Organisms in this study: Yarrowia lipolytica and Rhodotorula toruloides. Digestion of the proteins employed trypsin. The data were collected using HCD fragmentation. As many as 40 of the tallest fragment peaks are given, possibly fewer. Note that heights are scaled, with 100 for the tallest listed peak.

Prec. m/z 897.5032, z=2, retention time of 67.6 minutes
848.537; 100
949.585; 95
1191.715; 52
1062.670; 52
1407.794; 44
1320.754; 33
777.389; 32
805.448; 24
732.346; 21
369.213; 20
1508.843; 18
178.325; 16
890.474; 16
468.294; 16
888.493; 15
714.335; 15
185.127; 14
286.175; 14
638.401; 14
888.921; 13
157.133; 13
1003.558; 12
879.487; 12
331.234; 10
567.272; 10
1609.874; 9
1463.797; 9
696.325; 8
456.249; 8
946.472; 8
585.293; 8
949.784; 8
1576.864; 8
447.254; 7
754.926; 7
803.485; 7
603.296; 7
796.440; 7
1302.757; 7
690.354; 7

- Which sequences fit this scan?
  ALTTSEEITPLGLHLAK, 0.99

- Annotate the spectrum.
  a2 (157.133), b2 (185.127), b3 (286.175), y3 (331.234), b4-H2O (369.213), b5-H2O (456.249), y4 (468.294), b6-H2O (585.293), b6 (603.296), y6 (638.401), b7-H2O (714.335), b7 (732.346), y14^2+ (754.926), y15-H2O^2+ (796.440), y15^2+ (805.448), y8 (848.537), p-H2O^2+ (888.493), b9 (946.472), y9 (949.585), y10 (1062.670), y11 (1191.715), y12-H2O (1302.757), y12 (1320.754), y13 (1407.794), b14 (1463.797), y14 (1508.843), b15 (1576.864), y15 (1609.874)